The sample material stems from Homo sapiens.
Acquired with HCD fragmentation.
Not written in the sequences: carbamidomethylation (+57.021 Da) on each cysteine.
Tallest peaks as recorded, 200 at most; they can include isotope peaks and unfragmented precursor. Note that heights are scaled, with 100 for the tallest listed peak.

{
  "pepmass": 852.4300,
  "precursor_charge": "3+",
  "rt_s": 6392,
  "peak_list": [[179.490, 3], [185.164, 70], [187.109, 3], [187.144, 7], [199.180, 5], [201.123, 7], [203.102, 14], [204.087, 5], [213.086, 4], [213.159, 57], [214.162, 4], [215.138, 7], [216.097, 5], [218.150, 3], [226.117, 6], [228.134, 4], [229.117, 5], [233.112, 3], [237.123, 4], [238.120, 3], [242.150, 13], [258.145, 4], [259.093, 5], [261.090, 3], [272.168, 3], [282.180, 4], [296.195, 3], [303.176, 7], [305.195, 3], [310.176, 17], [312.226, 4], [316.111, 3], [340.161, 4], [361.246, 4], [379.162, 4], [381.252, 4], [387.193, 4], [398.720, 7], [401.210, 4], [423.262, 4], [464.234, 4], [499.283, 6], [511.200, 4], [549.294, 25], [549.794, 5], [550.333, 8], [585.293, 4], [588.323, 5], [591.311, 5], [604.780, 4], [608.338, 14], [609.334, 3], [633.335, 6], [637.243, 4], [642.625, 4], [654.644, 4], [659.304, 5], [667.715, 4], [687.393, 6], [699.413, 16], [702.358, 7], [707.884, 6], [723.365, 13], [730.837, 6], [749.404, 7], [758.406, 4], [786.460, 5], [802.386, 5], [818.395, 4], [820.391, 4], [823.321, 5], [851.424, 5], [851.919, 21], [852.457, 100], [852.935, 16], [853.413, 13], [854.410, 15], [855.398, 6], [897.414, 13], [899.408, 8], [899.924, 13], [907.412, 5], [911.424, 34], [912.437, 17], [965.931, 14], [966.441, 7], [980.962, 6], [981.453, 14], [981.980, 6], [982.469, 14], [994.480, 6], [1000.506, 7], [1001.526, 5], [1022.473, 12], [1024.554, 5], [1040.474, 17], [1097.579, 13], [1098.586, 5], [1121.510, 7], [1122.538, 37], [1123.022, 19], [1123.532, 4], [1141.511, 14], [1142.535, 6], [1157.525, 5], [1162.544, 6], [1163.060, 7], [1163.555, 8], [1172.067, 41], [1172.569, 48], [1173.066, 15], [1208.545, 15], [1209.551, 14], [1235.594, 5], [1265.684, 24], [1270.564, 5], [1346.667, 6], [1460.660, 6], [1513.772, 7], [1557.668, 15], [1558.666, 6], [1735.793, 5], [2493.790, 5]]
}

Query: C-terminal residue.
It is lysine (K).

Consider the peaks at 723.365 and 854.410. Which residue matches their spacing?
The gap comes to 131.045. The residue that fits is methionine (M), residue mass 131.040.

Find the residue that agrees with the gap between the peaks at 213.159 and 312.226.
Here the gap is 99.067, a match for valine (V) with its residue mass of 99.068.

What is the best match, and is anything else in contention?
LVVSIIHHVTGEETEGMDGQIYK (near certain)

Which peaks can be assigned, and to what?
185.16 (a2), 187.11 (int(VS)), 201.12 (int(SI)), 213.16 (b2), 214.16 (b2 isotope), 242.15 (int(QI)), 258.15 (int(VTG)), 259.09 (int(EE)), 310.18 (y2), 312.23 (b3), 316.11 (int(GEE)), 381.25 (b4-H2O), 423.26 (y3), 550.33 (b10 2+), 591.31 (y5-NH3), 608.34 (y5), 707.88 (b13 2+), 723.37 (y6), 749.40 (b14-H2O 2+), 758.41 (b14 2+), 854.41 (y7), 897.41 (y16 2+), 911.42 (y8), 965.93 (y17 2+), 966.44 (y17 2+ isotope), 1022.47 (y18 2+), 1040.47 (y9), 1122.54 (y20 2+), 1141.51 (y10), 1163.06 (y21-H2O 2+), 1163.56 (y21-H2O 2+ isotope), 1172.07 (y21 2+), 1172.57 (y21 2+ isotope), 1173.07 (y21 2+ 2nd isotope), 1270.56 (y11), 1557.67 (y14), 1558.67 (y14 isotope)